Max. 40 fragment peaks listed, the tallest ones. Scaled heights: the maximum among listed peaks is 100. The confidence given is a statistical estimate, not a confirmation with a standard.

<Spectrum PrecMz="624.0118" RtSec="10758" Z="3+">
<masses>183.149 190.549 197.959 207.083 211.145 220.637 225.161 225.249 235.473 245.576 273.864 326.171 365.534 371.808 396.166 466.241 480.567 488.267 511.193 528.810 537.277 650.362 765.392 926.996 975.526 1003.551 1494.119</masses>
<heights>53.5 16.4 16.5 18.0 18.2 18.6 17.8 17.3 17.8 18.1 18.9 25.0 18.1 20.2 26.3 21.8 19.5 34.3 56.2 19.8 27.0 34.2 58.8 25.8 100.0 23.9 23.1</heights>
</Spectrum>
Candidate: QWPLASVLPIDIAYQR [good]
Modified residues: none | Calculated mass: 1869.0149 Da | Explained intensity: 39% | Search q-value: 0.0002 | Protein: DsrN protein (dsrN, Q8KAB5) | Residues whose order the peaks leave open: Q1-L8, P9-I10, Y14-R16
Ions assigned:
- internal PID, 326.17
- y3, 466.24
- y8++, 488.27
- y4, 537.28
- y5, 650.36
- y6, 765.39
- y8, 975.53

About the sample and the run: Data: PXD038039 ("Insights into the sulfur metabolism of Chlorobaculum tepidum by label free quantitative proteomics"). Species: Chlorobaculum tepidum TLS. The sample: material: whole cell lysate; time: 40 hours post incubation. Digest: trypsin. Fragmentation technique: HCD.